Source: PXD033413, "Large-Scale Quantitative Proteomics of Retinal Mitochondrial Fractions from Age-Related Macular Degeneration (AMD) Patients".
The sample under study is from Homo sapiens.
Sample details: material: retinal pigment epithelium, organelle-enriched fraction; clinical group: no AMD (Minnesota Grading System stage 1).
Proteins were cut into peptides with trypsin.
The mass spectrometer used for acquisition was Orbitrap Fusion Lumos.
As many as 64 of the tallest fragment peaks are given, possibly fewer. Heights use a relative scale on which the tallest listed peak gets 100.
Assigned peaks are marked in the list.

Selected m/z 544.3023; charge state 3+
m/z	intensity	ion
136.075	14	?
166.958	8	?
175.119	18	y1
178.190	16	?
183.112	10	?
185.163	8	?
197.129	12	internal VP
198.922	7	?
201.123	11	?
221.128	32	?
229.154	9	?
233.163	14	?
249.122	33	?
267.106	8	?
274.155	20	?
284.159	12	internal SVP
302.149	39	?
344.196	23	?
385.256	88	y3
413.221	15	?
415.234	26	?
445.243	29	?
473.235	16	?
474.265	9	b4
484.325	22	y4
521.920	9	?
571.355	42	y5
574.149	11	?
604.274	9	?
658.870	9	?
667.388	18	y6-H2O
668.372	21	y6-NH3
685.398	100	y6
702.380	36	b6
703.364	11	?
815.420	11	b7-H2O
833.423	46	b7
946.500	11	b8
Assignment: KTPFIDMINSVPLR
Probability correct: 99%
Close rivals: nothing close
PTMs: none
Formula: C74H123N19O20S
Monoisotopic mass: 1629.8912 Da
Bonds covered: 8 of 13
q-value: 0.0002
Protein match: Non-lysosomal glucosylceramidase (GBA2, Q9HCG7)
Protein positions: 134-147
Organism: Homo sapiens
Observed mass: 1629.885 Da
Order not fixed by the main ion series: K1-F4, I5-D6, P12-L13